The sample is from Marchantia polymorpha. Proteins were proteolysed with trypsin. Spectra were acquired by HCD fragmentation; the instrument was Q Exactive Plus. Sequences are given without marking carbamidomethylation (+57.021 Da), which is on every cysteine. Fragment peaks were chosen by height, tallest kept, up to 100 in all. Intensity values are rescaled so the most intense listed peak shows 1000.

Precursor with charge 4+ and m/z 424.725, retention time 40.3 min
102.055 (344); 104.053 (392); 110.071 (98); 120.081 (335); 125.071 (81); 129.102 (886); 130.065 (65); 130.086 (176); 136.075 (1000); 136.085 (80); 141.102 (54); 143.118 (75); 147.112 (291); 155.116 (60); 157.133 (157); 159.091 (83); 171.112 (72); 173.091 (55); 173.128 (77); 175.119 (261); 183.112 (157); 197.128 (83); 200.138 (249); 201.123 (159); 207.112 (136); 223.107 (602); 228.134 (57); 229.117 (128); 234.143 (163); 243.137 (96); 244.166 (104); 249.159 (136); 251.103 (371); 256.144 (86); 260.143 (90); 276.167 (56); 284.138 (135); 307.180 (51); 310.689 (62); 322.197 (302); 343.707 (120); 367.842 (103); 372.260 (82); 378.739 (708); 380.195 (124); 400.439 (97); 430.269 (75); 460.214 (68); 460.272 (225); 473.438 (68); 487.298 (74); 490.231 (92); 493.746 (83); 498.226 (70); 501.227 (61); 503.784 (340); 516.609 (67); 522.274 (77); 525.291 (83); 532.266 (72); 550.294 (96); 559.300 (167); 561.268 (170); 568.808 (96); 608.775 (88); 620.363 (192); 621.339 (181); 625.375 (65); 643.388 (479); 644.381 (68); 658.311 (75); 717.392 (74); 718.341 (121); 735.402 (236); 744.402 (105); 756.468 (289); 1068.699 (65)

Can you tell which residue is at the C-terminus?
Lysine (K)

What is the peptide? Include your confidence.
1. MKETAESYLGRPVSK (0.99)

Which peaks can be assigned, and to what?
147.112: y1, 234.143: y2, 430.269: y4, 643.388: y6, 322.197: y6²⁺, 756.468: y7, 378.739: y7²⁺, 460.272: y8²⁺, 307.180: y8³⁺, 503.784: y9²⁺, 522.274: y14³⁺, 260.143: b2, 490.231: b4, 561.268: b5, 129.102: y1-H2O, 130.086: y1-NH3, 625.375: y6-H2O, 559.300: y10-H2O²⁺, 102.055: E immonium, 104.053: M immonium, 136.075: Y immonium

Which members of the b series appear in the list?
b2, b4 and b5.